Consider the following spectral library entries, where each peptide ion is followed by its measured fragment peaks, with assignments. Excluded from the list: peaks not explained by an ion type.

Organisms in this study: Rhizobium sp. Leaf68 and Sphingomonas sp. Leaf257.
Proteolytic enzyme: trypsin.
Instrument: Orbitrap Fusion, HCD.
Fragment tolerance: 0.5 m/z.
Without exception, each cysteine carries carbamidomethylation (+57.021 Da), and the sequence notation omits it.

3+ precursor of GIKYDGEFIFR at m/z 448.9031
- 120.09 (999) <imm. F>
- 136.09 (108) <imm. Y>
- 143.08 (454) <a2>
- 171.09 (45) <b2>
- 175.11 (364) <y1>
- 305.17 (183) <y2-NH3>
- 322.22 (869) <y2>
- 435.30 (718) <y3>
- 436.25 (107) <y3 isotope>
- 462.30 (30) <b4>
- 565.28 (138) <y4-NH3>
- 566.21 (41) <y4-NH3 isotope>
- 577.30 (58) <b5>
- 582.38 (577) <y4>
- 583.38 (148) <y4 isotope>
- 634.35 (112) <b6>
- 635.28 (26) <b6 isotope>
- 763.41 (99) <b7>
- 768.41 (68) <y6>
- 883.46 (53) <y7>
- 1046.53 (41) <y8>
Probability: 99%

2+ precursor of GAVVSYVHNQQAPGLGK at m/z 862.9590
- 129.09 (106) <b2>
- 136.05 (75) <imm. Y>
- 147.14 (63) <y1>
- 204.13 (173) <y2>
- 228.14 (270) <b3>
- 317.23 (67) <y3>
- 327.16 (54) <b4>
- 374.17 (88) <y4>
- 396.19 (40) <b5-H2O>
- 414.32 (76) <b5>
- 453.28 (145) <y5-H2O>
- 471.31 (999) <y5>
- 472.32 (212) <y5 isotope>
- 524.32 (31) <y6-H2O>
- 525.35 (89) <y6-NH3 or y10 2+>
- 542.34 (237) <y6>
- 543.45 (32) <y6 isotope>
- 549.28 (46) <a6>
- 559.34 (105) <b6-H2O>
- 560.45 (51) <b6-H2O isotope>
- 575.14 (91) <y11 2+>
- 577.32 (68) <b6>
- 653.33 (32) <y7-NH3>
- 658.35 (38) <b7-H2O>
- 670.50 (37) <y7>
- 676.47 (41) <b7>
- 749.66 (135) <y14 2+>
- 798.54 (47) <y8>
- 799.41 (86) <y15 2+>
- 813.51 (77) <b8>
- 854.29 (294) <p-H2O 2+>
- 912.52 (205) <y9>
- 913.50 (66) <y9 isotope>
- 927.53 (52) <b9>
- 1049.52 (202) <y10>
- 1050.51 (129) <y10 isotope>
- 1055.52 (49) <b10>
- 1056.63 (31) <b10 isotope>
- 1148.65 (39) <y11>
- 1254.72 (52) <b12>
Probability: 99%